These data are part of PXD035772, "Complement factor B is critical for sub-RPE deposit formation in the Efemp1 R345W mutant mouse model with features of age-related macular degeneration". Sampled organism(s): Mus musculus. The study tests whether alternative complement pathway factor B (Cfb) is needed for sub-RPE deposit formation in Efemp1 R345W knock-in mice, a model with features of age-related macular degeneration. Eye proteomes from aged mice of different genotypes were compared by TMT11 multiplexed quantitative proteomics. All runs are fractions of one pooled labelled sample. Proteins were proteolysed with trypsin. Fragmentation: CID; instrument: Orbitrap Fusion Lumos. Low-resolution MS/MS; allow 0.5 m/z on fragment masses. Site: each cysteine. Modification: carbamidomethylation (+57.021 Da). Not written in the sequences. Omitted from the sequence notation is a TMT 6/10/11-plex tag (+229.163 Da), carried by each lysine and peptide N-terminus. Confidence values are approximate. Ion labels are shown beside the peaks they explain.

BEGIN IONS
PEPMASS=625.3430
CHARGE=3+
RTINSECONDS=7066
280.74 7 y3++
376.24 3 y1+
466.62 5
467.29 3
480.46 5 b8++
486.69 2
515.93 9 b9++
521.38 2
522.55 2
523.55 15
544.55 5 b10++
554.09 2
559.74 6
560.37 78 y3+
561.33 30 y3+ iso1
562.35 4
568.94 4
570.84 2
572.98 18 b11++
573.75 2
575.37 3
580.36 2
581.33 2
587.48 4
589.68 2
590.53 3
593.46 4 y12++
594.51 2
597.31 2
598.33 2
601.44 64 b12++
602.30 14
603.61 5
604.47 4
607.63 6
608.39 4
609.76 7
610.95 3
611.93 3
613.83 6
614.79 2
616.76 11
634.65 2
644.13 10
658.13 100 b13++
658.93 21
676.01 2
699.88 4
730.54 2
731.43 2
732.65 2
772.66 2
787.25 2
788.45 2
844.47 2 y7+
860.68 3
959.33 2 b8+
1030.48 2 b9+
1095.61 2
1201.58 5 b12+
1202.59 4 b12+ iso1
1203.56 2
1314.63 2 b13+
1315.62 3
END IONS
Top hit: TWGDAGAAAGGGIPSK (confidence 99%)
PTMs: only the fixed ones | Backbone bonds with an ion: 8 of 15 | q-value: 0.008 | Neutral mass: 1873.007 Da | Residues the ladder does not order: T1-D4, A5-A8, P14-S15